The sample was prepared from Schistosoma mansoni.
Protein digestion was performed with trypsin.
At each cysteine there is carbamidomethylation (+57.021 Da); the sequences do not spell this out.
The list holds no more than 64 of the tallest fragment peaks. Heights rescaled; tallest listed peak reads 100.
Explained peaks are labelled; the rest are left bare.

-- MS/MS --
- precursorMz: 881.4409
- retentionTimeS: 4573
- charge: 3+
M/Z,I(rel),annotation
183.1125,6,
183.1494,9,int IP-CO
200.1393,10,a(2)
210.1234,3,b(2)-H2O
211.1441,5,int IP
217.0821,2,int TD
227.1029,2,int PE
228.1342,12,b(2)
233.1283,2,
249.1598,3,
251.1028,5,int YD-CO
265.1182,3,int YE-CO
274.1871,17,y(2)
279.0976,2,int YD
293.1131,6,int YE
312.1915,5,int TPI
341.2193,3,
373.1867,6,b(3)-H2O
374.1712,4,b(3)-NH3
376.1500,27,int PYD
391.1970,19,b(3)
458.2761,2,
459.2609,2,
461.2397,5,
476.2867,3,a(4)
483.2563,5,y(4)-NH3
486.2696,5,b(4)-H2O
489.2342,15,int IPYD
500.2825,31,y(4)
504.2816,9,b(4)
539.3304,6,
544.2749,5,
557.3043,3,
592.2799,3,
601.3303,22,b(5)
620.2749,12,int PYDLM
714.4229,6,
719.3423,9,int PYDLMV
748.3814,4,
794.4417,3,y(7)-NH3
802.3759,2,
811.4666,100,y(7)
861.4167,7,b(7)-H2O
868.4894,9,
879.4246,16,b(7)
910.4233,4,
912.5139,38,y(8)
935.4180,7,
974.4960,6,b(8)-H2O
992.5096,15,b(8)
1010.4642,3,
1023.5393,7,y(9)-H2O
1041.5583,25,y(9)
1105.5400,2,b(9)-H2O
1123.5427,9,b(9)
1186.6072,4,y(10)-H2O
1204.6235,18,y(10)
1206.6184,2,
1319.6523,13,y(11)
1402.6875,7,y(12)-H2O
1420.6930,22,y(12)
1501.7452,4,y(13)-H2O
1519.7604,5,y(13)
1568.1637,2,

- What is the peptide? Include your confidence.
  QVYIPYDLMVTDYETPITPEVR
P(correct): 0.99